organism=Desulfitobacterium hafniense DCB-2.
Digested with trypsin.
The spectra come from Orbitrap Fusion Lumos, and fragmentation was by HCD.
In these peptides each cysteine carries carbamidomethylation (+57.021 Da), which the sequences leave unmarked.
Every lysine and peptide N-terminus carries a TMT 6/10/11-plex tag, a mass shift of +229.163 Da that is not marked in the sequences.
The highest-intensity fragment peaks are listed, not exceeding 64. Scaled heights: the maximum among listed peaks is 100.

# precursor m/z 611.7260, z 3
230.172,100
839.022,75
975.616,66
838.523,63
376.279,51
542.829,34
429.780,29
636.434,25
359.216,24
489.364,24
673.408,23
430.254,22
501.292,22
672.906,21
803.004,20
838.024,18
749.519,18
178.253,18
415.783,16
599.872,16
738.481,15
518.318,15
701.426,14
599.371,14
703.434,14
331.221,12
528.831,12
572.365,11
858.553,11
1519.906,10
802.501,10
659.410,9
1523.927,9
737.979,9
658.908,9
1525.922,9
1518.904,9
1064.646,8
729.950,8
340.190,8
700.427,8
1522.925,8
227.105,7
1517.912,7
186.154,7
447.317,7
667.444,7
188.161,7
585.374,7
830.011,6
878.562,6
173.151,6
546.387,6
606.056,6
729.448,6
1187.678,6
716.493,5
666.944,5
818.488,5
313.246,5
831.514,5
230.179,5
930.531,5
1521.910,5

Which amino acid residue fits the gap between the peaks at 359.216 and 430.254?
That is a gap of 71.038, so it matches alanine (A) (residue mass 71.037).

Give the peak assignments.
[(230.172, "intact tag"), (975.616, "y6"), (376.279, "y1"), (542.829, "b6^2"), (429.780, "b4^2"), (636.434, "y3"), (359.216, "b1"), (489.364, "y2"), (673.408, "b8^2 iso1"), (430.254, "b2"), (501.292, "b3"), (672.906, "b8^2"), (749.519, "y4"), (599.872, "b7^2 iso1"), (738.481, "y9^2 iso1"), (599.371, "b7^2"), (331.221, "a1"), (858.553, "b4"), (737.979, "y9^2"), (729.950, "b9^2 iso1"), (340.190, "int(PEL)"), (667.444, "y7^2 iso1"), (878.562, "y5"), (606.056, "p-17^3"), (729.448, "b9^2"), (666.944, "y7^2")]

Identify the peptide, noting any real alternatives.
EAAKPELFIK [0.99]

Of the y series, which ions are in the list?
y1, y2, y3, y4, y5, y6, y7 and y9.

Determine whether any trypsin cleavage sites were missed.
Zero.